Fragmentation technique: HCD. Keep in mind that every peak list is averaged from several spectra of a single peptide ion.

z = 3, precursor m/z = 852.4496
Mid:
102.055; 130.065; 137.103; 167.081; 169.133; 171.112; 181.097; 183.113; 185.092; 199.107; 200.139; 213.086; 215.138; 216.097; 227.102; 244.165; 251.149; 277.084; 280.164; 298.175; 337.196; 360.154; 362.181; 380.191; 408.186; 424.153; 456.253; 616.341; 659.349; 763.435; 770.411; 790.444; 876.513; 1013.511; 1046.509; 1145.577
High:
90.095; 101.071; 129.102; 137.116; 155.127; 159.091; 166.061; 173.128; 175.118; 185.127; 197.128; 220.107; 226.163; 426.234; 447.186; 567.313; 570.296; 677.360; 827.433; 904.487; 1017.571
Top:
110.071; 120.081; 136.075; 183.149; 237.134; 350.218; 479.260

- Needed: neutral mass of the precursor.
  2554.327 Da, from (m/z − 1.00728) × 3.

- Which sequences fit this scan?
  VHLEPTINLPLSNNWGSINTEAK[+8.0142]
Confidence: 99%
Alternatives: nothing close

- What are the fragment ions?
  b2 (237.134) | imm(H) (110.071) | b3 (350.218) | b4 (479.260) | y8 (827.433) | y1-H2O (137.116) | b8 (904.487) | imm(W) (159.091) | y2 (226.163) | y5 (570.296) | int PTIN (426.234) | y1 (155.127) | b9 (1017.571) | b6 (677.360) | b6-H2O (659.349) | b7 (790.444) | int HLE (380.191) | y4 (456.253) | int PLS (298.175) | y9 (1013.511) | imm(E) (102.055) | int HLE-H2O (362.181) | y7 (770.411) | y3-H2O (337.196) | int PLS-H2O (280.164)

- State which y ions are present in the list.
  y1, y2, y4, y5, y7, y8 and y9.

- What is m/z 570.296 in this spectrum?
  Ion: y5. m/z: 570.296. Corresponds to the last 5 residues (NTEAK), charge 1+.

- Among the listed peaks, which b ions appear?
  b2, b3, b4, b6, b7, b8 and b9.

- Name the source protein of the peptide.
  LPS-assembly protein LptD (lptD, P31554), residues 430 to 452.